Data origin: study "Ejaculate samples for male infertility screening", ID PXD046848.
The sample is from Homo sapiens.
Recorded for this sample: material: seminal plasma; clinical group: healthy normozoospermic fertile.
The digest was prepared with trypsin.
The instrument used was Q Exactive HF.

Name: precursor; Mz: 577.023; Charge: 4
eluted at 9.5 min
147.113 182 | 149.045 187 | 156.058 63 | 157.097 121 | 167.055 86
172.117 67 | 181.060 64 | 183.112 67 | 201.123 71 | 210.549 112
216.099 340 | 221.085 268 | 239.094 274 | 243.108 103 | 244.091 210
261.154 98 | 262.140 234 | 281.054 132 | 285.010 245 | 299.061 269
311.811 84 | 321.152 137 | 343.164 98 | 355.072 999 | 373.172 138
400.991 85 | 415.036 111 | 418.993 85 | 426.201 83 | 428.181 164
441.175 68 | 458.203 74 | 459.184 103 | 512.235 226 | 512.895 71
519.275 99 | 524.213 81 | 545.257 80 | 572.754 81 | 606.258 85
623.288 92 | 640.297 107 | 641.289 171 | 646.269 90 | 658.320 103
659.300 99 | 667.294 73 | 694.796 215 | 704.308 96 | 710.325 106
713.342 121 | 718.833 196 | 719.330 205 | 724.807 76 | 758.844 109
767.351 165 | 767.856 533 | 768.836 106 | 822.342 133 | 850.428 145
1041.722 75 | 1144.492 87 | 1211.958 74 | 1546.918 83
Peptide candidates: {"SQNQVTIPSQDQEHGHKEN(deam)K": "85%"}
Mods: deamidation on N19; Molecular formula: C94H149N31O37; Calculated mass: 2304.0731 Da; Bond coverage: 9 of 19; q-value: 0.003; Species: Homo sapiens; Precursor neutral mass: 2304.063 Da; Order not fixed by the main ion series: S1-Q2, N3-Q4, V5-T6, S9-E13, H14-H16, K17-E18
What each peak is: y1 at 147.11 | b2 at 216.10 | y2 at 262.14 | y3-H2O at 373.17 | PSQD internal at 428.18 | b4-NH3 at 441.18 | b4 at 458.20 | SQDQ internal at 459.18 | y13+++ at 512.24 | y4 at 519.28 | y9-H2O++ at 545.26 | b6-H2O at 640.30 | b6-NH3 at 641.29 | b6 at 658.32 | y11-NH3++ at 667.29 | y12-H2O++ at 710.33 | y12++ at 719.33 | y13-H2O++ at 758.84 | y13++ at 767.86 | y7 at 850.43